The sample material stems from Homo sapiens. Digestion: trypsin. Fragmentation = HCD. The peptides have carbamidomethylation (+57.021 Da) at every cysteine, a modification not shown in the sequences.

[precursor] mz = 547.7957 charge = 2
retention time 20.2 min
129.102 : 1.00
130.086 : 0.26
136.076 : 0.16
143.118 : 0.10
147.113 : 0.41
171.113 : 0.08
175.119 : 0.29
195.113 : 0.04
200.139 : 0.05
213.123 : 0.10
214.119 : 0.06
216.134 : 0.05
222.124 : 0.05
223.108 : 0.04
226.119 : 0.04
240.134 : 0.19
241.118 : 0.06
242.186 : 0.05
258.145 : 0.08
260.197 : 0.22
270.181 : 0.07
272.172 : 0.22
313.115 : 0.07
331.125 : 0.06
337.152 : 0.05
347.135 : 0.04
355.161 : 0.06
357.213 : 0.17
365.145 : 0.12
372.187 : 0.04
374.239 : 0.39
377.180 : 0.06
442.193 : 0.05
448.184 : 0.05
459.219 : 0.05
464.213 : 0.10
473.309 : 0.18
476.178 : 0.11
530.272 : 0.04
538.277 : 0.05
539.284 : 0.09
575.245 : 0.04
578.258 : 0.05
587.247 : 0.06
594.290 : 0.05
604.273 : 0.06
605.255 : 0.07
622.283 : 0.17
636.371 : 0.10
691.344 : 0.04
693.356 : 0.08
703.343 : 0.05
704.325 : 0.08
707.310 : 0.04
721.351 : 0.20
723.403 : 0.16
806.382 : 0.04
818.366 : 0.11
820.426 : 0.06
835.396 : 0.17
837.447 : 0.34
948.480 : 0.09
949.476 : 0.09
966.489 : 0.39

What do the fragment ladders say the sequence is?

The neutral mass of the precursor (m/z 547.7957, 2+) is 1093.577 Da.

y series, C-terminal residue first, counted from water plus a proton (19.018):
y1 147.113: +128.095 = K
y2 260.197: +113.084 = L/I
y3 374.239: +114.042 = N
y4 473.309: +99.070 = V
y5 636.371: +163.062 = Y
y6 723.403: +87.032 = S
y7 837.447: +114.044 = N
y8 966.489: +129.042 = E
What is left from the last y ion to MH+: 128.10 = K

b ladder as read from the N-terminus, with a proton (1.007) as the base:
b2 258.145: +257.138 = a gap (could be E + K, or R + T, in either order)
b3 372.187: +114.042 = N
b4 459.219: +87.032 = S
b5 622.283: +163.064 = Y
b6 721.351: +99.068 = V
b7 835.396: +114.045 = N
b8 948.480: +113.084 = L/I
Last b ion to MH+ minus water: 128.09 = K

The peptide matched here is KENSYVNLK; its mass is calculated as 1093.577 Da. The mass differences alone cannot distinguish L from I.

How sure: secure, 99%
Peak assignments: 129.102 [y1-H2O], 130.086 [y1-NH3], 136.076 [imm(Y)], 147.113 [y1], 214.119 [int(VN)], 240.134 [b2-H2O], 241.118 [b2-NH3], 242.186 [y2-H2O], 258.145 [b2], 260.197 [y2], 313.115 [int(ENS-H2O)], 331.125 [int(ENS)], 347.135 [int(NSY-H2O)], 355.161 [b3-NH3], 357.213 [y3-NH3], 365.145 [int(NSY)], 372.187 [b3], 374.239 [y3], 377.180 [int(YVN)], 442.193 [b4-NH3], 459.219 [b4], 464.213 [int(NSYV)], 473.309 [y4], 539.284 [p-NH3(2+)], 594.290 [a5], 604.273 [b5-H2O], 605.255 [b5-NH3], 622.283 [b5], 636.371 [y5], 693.356 [a6], 703.343 [b6-H2O], 704.325 [b6-NH3], 721.351 [b6], 723.403 [y6], 818.366 [b7-NH3], 820.426 [y7-NH3], 835.396 [b7], 837.447 [y7], 948.480 [b8], 949.476 [b8+i], 966.489 [y8]